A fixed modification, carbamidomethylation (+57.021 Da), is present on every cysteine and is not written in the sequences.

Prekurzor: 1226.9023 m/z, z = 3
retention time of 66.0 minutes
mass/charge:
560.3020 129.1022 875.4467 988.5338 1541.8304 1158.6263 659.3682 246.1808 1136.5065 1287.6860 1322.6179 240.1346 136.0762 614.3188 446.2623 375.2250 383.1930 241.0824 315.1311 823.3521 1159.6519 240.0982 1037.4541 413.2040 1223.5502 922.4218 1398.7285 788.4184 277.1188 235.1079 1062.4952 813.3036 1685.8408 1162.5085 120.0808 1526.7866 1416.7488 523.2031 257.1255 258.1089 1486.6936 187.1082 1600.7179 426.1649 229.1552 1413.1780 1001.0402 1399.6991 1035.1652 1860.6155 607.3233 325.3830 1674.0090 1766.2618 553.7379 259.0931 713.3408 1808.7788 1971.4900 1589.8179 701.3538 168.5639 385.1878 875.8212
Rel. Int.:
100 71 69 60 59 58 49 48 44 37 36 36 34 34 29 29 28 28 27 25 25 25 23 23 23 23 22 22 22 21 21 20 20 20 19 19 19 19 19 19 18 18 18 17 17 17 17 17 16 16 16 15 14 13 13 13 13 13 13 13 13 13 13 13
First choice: YTEEGKDVDVSVYDFEEEQQEGLLSEVNAEKV at M+1, strong, 90%
Monoisotopic mass: 3676.6792 Da; Backbone bonds with an ion: 18 of 31; Source protein: Transcriptional repressor CTCF (CTCF, P49711); Residues: 214-245; Taxon: Homo sapiens; Measured neutral mass: 3677.685 Da (M+1 peak); Order taken from the database: Y1-E4, G5-D7, Y13-D14, F15-Q20, G22-L23, K31-V32
Fragment ions: 120.0808 [immonium F] | 136.0762 [immonium Y] | 187.1082 [int VS] | 229.1552 [y2-NH3] | 240.0982 [int EQ-H2O] | 241.0824 [int EE-H2O] | 246.1808 [y2] | 257.1255 [int QQ] | 258.1089 [int EQ] | 259.0931 [int EE] | 277.1188 [int FE] | 315.1311 [int QEG] | 375.2250 [y3] | 426.1649 [int YDF] | 446.2623 [y4] | 523.2031 [b4] | 560.3020 [y5] | 659.3682 [y6] | 788.4184 [y7] | 823.3521 [b7] | 875.4467 [y8] | 922.4218 [b8] | 988.5338 [y9] | 1037.4541 [b9] | 1136.5065 [b10] | 1158.6263 [y11] | 1223.5502 [b11] | 1287.6860 [y12] | 1322.6179 [b12] | 1398.7285 [y13-NH3] | 1526.7866 [y14-NH3] | 1600.7179 [b14]

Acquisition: The biological material was derived from Homo sapiens. Recorded for this sample: clinical group: histologically normal; time: fetal; material: ovary; extract: basic reversed-phase peptide fractionation; method: basic reversed-phase fractionation, LTQ Orbitrap Elite; fraction: 18. How were the ions fragmented? By HCD.